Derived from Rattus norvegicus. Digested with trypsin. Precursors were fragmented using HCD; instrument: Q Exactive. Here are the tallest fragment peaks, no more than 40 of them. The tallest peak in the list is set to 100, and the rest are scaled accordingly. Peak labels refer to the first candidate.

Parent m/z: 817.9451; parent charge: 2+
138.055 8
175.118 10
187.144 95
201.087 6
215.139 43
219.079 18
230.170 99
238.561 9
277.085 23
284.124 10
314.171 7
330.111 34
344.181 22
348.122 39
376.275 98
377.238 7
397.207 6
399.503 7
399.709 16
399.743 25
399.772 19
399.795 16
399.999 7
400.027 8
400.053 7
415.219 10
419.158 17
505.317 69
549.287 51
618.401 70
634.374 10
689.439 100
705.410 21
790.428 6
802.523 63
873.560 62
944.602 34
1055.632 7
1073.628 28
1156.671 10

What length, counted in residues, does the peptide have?
Residue count: 13.

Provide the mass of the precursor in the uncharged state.
The expression (m/z − 1.00728) × 2 evaluates to 1633.876 Da.

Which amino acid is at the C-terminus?
K, lysine.

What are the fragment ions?
- 376.275: y1 +K(tmt)
- 505.317: y2 +E
- 618.401: y3 +L
- 689.439: y4 +A
- 802.523: y5 +L
- 873.560: y6 +A
- 944.602: y7 +A
- 215.139: b2 +TL
- 344.181: b3 +E
- 415.219: b4 +A
- 1055.632: y8-H2O
- 1156.671: y9-CH4SO
- 397.207: b4-H2O
- 187.144: a2
- 201.087: int EA
- 219.079: int AM(ox)
- 277.085: int M(ox)E
- 314.171: int LEA
- 330.111: int EAM(ox)-H2O
- 348.122: int EAM(ox)
- 419.158: int AM(ox)EA
- 230.170: whole tag

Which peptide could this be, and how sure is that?
TLEAM(ox)EAALALEK(tmt) 99%

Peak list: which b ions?
b2, b3 and b4.

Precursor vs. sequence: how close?
Compared with the calculated m/z (817.9473), the error amounts to -2.6 ppm.

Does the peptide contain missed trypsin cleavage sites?
No, none.

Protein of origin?
Ferritin light chain 1 (Ftl1, P02793), residues 93 to 105 (shared; other genes: 6).